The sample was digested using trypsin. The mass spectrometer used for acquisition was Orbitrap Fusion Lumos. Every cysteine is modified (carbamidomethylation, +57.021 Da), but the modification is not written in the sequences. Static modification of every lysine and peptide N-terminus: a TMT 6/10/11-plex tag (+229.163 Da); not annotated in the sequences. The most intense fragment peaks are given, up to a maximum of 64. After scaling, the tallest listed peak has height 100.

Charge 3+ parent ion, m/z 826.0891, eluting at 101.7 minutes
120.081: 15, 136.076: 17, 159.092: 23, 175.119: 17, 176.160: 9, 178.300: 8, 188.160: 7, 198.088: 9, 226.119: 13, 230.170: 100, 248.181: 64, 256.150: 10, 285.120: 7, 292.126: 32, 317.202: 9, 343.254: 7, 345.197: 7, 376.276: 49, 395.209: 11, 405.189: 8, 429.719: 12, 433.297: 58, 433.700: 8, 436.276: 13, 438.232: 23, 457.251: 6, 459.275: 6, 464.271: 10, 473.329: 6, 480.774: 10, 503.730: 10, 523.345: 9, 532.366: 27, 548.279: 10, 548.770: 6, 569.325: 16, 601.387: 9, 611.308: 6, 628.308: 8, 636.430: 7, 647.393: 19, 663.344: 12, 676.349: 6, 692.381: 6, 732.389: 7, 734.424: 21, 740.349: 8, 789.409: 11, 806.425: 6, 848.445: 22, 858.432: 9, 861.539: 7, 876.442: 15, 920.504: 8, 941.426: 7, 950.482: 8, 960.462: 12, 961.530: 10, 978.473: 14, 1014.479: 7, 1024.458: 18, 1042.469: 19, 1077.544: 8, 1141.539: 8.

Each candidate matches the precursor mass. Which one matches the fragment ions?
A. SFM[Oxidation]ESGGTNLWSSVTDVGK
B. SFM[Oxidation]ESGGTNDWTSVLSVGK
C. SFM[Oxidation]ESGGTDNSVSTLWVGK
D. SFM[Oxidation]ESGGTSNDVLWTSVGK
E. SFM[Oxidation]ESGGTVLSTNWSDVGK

The answer is E. Count of matched b and y ions: 10 for A, 9 for B, 9 for C, 9 for D and 13 for E.

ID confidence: firm
Peak labels:
* 376.276 = y1
* 433.297 = y2
* 532.366 = y3
* 647.393 = y4
* 734.424 = y5
* 920.504 = y6
* 317.202 = b1
* 464.271 = b2
* 611.308 = b3
* 740.349 = b4
* 941.426 = b7
* 1042.469 = b8
* 1141.539 = b9
* 676.349 = b4-CH4SO
* 978.473 = b8-CH4SO
* 1024.458 = b8-H2O
* 1077.544 = b9-CH4SO
* 436.276 = a2
* 1014.479 = a8
* 120.081 = imm. F
* 159.092 = imm. W
* 230.170 = tag ion